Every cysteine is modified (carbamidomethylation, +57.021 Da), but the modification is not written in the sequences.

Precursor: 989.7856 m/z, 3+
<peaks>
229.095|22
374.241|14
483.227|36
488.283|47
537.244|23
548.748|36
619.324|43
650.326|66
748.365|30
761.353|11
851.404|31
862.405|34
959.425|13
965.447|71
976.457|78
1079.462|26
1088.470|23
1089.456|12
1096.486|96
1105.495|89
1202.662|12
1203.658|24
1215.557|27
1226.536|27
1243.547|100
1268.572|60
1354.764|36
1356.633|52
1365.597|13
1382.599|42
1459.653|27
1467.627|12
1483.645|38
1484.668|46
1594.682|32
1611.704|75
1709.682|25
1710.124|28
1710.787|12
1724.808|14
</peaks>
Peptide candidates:
#1 GHLDNISNNMFIGATNYENNEMNNIK - 0.99
Modifications: none; Calculated monoisotopic mass: 2966.3287 Da; Mass error: +2.1 ppm; Explained intensity: 84%; Backbone bonds with an ion: 17 of 25; Taxon: Drosophila melanogaster; Measured neutral mass: 2966.335 Da; Stretches of unproven order: G1-N5, S7-N8, G13-A14, N24-K26
Annotated peaks:
m/z 229.095: internal-NN
m/z 374.241: y3
m/z 483.227: b9^2+
m/z 488.283: y4
m/z 537.244: b5
m/z 548.748: b10^2+
m/z 619.324: y5
m/z 650.326: b6
m/z 748.365: y6
m/z 851.404: b8
m/z 862.405: y7
m/z 959.425: y8-NH3
m/z 965.447: b9
m/z 976.457: y8
m/z 1079.462: b10-NH3
m/z 1088.470: y9-NH3
m/z 1096.486: b10
m/z 1105.495: y9
m/z 1215.557: a11
m/z 1226.536: b11-NH3
m/z 1243.547: b11
m/z 1268.572: y10
m/z 1356.633: b12
m/z 1365.597: y11-NH3
m/z 1382.599: y11
m/z 1483.645: y12
m/z 1594.682: y14-NH3
m/z 1611.704: y14
m/z 1724.808: y15

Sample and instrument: This sample is of Drosophila melanogaster origin. The sample was digested using trypsin. Instrument and fragmentation method: Q Exactive HF, HCD.